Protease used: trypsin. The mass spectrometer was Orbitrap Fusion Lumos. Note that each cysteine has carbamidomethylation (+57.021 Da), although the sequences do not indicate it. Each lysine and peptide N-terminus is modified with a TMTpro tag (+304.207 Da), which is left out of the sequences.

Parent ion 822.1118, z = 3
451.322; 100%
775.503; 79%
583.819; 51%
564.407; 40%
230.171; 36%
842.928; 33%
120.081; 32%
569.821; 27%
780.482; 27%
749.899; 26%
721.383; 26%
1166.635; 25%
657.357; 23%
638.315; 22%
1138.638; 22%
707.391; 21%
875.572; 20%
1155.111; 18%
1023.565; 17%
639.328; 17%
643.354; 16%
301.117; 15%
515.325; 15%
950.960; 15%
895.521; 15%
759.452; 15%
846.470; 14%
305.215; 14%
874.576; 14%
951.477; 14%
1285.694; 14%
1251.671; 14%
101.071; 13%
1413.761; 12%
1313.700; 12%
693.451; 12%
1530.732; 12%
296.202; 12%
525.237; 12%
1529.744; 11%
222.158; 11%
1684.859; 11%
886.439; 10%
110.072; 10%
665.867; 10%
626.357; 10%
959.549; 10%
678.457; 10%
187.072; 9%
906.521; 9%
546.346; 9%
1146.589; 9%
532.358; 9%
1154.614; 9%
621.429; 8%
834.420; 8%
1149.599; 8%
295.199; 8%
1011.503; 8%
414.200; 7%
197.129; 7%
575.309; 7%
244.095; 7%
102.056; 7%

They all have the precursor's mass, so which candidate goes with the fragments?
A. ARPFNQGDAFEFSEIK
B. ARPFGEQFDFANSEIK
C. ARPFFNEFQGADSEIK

ARPFFNEFQGADSEIK, option C. Tally of matched b and y ions: 9 for A, 9 for B and 17 for C.

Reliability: 0.99
Ion assignments: 101.071 is Imm-Q; 102.056 is Imm-E; 120.081 is Imm-F; 187.072 is int(AD); 244.095 is int(NE); 305.215 is intact tag; 451.322 is y1; 515.325 is b2-NH3; 532.358 is b2; 564.407 is y2; 575.309 is b7-NH3²⁺; 583.819 is b7²⁺; 657.357 is b8²⁺; 693.451 is y3; 721.383 is b9²⁺; 749.899 is b10²⁺; 759.452 is b4-NH3; 780.482 is y4; 834.420 is b12-NH3²⁺; 842.928 is b12²⁺; 886.439 is b13²⁺; 895.521 is y5; 906.521 is b5-NH3; 950.960 is b14²⁺; 1023.565 is y7; 1138.638 is a7; 1149.599 is b7-NH3; 1166.635 is b7; 1313.700 is b8; 1684.859 is b12